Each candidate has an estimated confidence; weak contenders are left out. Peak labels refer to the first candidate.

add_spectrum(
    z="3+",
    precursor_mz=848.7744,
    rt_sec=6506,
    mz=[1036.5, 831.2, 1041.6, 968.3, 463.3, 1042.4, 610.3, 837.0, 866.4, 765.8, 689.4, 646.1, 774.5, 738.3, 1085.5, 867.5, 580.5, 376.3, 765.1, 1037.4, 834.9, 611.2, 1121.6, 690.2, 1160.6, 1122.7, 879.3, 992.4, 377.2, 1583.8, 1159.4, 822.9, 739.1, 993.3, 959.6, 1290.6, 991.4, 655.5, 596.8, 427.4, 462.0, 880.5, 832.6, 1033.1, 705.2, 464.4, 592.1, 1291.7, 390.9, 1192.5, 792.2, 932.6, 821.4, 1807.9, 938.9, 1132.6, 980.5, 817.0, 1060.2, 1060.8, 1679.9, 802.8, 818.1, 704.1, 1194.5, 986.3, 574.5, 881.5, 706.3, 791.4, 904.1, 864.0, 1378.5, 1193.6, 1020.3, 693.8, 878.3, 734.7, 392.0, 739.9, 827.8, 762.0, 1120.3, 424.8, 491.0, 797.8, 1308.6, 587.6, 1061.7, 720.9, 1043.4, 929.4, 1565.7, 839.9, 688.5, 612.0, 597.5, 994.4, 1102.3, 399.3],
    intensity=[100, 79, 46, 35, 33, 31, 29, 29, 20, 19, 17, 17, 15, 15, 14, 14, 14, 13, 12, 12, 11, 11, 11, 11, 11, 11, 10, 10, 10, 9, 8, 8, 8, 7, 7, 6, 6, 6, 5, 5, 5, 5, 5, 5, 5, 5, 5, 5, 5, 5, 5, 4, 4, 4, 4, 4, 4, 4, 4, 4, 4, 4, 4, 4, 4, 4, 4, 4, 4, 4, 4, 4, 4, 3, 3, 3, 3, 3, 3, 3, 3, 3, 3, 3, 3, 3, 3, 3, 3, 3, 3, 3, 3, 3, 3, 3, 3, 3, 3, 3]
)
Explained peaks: 376.3 y1, 463.3 y2, 610.3 y3, 738.3 y4, 866.4 y5, 1036.5 y17++, 1159.4 b9, 580.5 b9++, 1290.6 b10, 646.1 b10++, 689.4 b11++, 1565.7 b13, 839.9 b14++, 904.1 b15++, 968.3 b16++, 1041.6 b17++, 1085.5 b18++, 774.5 b13-H2O++, 831.2 b14-H2O++, 464.4 y2 isotope, 611.2 y3 isotope, 739.1 y4 isotope, 867.5 y5 isotope, 1291.7 b10 isotope
Putative IDs:
1) [TMT6plex]-FPLGGDDEVMSSTLQQFSK[TMT6plex]	99%
Chemical formula: C107[13C]8H180N24[15N]2O36S
Calculated monoisotopic mass: 2543.2983 Da
Cleavages seen: 10 of 18
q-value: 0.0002

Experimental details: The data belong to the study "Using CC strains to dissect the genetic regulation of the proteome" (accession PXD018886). Species: Mus musculus. Experimental condition: material: liver; strain: Collaborative Cross inbred strains (mixed); mixed: 10 Collaborative Cross mice of both sexes plus pooled reference channel. Digestion: trypsin. The fragmentation method was CID, and the measurements were made on Orbitrap Fusion Lumos. Fragment masses are of low resolution, good to about 0.5 m/z.